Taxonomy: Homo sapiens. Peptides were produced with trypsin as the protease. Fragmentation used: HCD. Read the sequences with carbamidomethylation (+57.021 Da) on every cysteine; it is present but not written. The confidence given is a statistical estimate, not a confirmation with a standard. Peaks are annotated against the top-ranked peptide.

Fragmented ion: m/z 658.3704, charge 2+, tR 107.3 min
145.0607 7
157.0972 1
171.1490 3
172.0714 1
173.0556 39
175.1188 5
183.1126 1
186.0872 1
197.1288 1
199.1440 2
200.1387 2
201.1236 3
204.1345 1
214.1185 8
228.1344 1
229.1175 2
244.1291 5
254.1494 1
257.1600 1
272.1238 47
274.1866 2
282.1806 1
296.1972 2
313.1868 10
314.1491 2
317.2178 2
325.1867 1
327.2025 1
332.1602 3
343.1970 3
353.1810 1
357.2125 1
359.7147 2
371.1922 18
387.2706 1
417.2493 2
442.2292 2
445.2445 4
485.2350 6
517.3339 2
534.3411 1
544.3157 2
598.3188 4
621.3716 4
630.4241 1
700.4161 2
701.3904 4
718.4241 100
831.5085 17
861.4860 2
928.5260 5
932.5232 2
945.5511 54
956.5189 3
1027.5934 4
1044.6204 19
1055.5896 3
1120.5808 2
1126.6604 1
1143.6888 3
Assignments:
175.1188 → y1 +R
274.1866 → y2 +V
387.2706 → y3 +I
534.3411 → y4 +F
621.3716 → y5 +S
718.4241 → y6 +P
359.7147 → y6 2+
831.5085 → y7 +I
945.5511 → y8 +N
1044.6204 → y9 +V
1143.6888 → y10 +V
173.0556 → b1 +[+43.0058]-Q[+0.9840]
272.1238 → b2 +V
371.1922 → b3 +V
485.2350 → b4 +N
598.3188 → b5 +I
257.1600 → y2-NH3
700.4161 → y6-H2O
928.5260 → y8-NH3
1027.5934 → y9-NH3
1126.6604 → y10-NH3
353.1810 → b3-H2O
145.0607 → a1
244.1291 → a2
343.1970 → a3
171.1490 → int(VV-CO)
199.1440 → int(VV)
200.1387 → int(NI-CO)
214.1185 → int(VN)
228.1344 → int(NI)
313.1868 → int(VVN)
314.1491 → int(PSF-H2O)
325.1867 → int(NIP)
327.2025 → int(VNI)
332.1602 → int(PSF)
445.2445 → int(IPSF)
544.3157 → int(PSFIV)
Proposed sequence: [+43.0058]-Q[+0.9840]VVNIPSFIVR
Match probability: 0.99
PTMs: carbamylation on the N-terminus and deamidation on Q1
Matched intensity: 90%
Backbone bonds with an ion: 10 of 10
Protein's organism: Homo sapiens
Measured neutral mass: 1314.726 Da